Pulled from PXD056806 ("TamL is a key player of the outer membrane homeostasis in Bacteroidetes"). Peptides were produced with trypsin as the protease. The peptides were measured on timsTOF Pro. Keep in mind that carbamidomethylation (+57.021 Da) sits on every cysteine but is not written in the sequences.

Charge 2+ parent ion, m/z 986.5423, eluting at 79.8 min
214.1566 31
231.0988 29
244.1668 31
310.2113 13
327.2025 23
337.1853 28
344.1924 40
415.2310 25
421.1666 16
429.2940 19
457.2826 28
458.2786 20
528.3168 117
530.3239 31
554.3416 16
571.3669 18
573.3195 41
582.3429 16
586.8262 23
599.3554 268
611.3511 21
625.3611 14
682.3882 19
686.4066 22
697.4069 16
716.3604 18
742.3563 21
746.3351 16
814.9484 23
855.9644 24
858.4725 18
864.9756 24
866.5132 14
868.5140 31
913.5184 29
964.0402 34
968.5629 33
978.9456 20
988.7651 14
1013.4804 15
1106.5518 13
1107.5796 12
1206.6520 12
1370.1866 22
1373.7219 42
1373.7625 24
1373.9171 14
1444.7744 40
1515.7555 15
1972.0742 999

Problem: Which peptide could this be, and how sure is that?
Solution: FPVLAAPAVTFGDITEVPK (prob. 99%)

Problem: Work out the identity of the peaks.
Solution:
  244.1668 y2
  310.2113 int(PVL)
  344.1924 b3
  457.2826 b4
  528.3168 b5
  573.3195 y5
  599.3554 b6
  686.4066 y6
  814.9484 y16^2
  855.9644 y17-17^2
  858.4725 y8
  866.5132 b9
  1106.5518 y10
  1373.7219 y13
  1444.7744 y14
  1972.0742 parent